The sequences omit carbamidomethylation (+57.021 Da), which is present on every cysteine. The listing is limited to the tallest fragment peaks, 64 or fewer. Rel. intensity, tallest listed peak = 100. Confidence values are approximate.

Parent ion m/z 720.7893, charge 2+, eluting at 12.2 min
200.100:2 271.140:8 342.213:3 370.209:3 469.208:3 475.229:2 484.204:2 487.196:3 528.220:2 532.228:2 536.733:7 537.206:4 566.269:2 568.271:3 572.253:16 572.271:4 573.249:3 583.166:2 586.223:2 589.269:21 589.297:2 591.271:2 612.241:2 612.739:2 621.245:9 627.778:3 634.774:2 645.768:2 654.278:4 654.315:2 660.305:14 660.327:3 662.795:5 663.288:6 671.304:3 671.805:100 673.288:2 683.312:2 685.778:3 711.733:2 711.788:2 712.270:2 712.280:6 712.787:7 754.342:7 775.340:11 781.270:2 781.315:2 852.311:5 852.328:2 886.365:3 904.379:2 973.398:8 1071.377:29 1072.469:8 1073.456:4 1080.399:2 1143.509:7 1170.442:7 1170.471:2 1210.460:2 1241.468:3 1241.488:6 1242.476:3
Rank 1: AQAVS(ph)EDAGGNEGR
Assignment confidence: 99%
Calculated monoisotopic mass: 1439.5678 Da
Precursor mass error: -2.6 ppm
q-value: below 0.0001
Precursor neutral mass: 1439.564 Da
Matched peaks:
b2: 200.100
b3: 271.140
a4: 342.213
b4: 370.209
y4: 475.229
y10-H3PO4(2+): 487.196
y11-H3PO4(2+): 536.733
b5: 537.206
b6-H3PO4: 568.271
y6: 589.269
y12-H2O(2+): 612.241
y12-NH3(2+): 612.739
y12(2+): 621.245
y7: 660.305
prec-H3PO4(2+): 671.805
prec-H2O(2+): 711.788
prec-NH3(2+): 712.280
prec-NH3(2+)+i: 712.787
b8-H3PO4: 754.342
y8: 775.340
b7: 781.270
b8: 852.311
y9-H2O: 886.365
y9: 904.379
y10-H3PO4: 973.398
y10: 1071.377
y11-H3PO4: 1072.469
b11: 1080.399
y12-H3PO4: 1143.509
y11: 1170.442
y12: 1241.488

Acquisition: The biological material was derived from Homo sapiens. Experimental condition: strain: HEK293T; material: cell lysate; extract: TiO2 phosphopeptide enrichment. The peptides come from proteins digested with trypsin.